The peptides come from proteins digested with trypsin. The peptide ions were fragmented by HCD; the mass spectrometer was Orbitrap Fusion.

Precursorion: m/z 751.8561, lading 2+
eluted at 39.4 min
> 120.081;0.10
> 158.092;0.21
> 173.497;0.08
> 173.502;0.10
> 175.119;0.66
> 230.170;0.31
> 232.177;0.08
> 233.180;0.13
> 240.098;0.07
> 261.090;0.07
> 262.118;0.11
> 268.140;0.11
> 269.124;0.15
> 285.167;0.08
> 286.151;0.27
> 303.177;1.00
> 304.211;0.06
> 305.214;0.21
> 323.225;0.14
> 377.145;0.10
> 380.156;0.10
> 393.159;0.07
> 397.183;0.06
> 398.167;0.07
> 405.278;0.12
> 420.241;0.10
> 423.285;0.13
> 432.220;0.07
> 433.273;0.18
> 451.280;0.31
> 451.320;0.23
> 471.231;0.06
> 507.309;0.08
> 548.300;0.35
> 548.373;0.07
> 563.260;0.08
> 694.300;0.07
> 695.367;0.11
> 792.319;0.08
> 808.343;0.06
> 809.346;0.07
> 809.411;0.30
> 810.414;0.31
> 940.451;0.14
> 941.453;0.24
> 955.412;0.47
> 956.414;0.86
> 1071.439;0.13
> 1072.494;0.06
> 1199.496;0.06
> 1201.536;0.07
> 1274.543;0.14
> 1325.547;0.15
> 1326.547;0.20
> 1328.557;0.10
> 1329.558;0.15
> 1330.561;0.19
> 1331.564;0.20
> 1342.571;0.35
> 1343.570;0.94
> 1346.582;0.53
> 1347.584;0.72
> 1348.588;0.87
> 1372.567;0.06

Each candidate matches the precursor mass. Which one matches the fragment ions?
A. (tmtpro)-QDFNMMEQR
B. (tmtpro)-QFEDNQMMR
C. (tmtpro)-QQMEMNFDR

A fits best. The number of matched b and y ions is 12 for A, 2 for B and 2 for C.

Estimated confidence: confident, 99%
Labelled peaks: 175.119 (y1) | 303.177 (y2) | 432.220 (y3) | 563.260 (y4) | 694.300 (y5) | 808.343 (y6) | 955.412 (y7) | 433.273 (b1) | 548.300 (b2) | 695.367 (b3) | 809.411 (b4) | 940.451 (b5) | 158.092 (y1-NH3) | 285.167 (y2-H2O) | 286.151 (y2-NH3) | 405.278 (a1) | 377.145 (internal-DFN) | 393.159 (internal-FNM) | 120.081 (imm F) | 305.214 (intact tag) | 810.414 (b4 isotope)